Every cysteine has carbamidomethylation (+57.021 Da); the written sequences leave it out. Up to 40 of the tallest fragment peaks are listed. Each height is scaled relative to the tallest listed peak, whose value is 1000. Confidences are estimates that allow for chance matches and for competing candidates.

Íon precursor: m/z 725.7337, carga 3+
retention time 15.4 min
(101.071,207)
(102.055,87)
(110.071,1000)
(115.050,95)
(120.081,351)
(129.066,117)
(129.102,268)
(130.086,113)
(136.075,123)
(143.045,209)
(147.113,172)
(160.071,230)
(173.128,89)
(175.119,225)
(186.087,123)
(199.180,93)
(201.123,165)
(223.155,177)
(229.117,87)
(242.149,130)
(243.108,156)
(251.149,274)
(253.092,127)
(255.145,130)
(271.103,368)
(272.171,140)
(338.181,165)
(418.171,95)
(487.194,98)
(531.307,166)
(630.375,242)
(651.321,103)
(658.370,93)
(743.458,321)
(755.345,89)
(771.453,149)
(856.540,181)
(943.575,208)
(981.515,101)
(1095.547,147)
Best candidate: (fo)-GGQFSLHILNHSIIVMKPR
Conf.: 0.90
Other candidates: none
Modified residues: formylation on the N-terminus; Molecular formula: C98H159N29O25S; Mass error: +0.5 ppm; Cleavages seen: 13 of 18; Precursor neutral mass: 2174.179 Da
Fragment assignments:
- 175.119: y1 +R
- 272.171: y2 +P
- 531.307: y4 +MK
- 630.375: y5 +V
- 743.458: y6 +I
- 856.540: y7 +I
- 943.575: y8 +S
- 143.045: b2 +(fo)-GG
- 271.103: b3 +Q
- 418.171: b4 +F
- 755.345: b7 +SLH
- 981.515: b9 +IL
- 1095.547: b10 +N
- 255.145: y2-NH3
- 253.092: b3-H2O
- 487.194: b5-H2O
- 651.321: b12-H2O++
- 115.050: a2
- 243.108: a3
- 173.128: int SL-CO
- 186.087: int GQ
- 201.123: int SL
- 223.155: int LH-CO
- 251.149: int LH
- 338.181: int SLH
- 101.071: imm Q
- 110.071: imm H
- 120.081: imm F

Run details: The proteins underwent trypsin digestion. The data come from Q Exactive.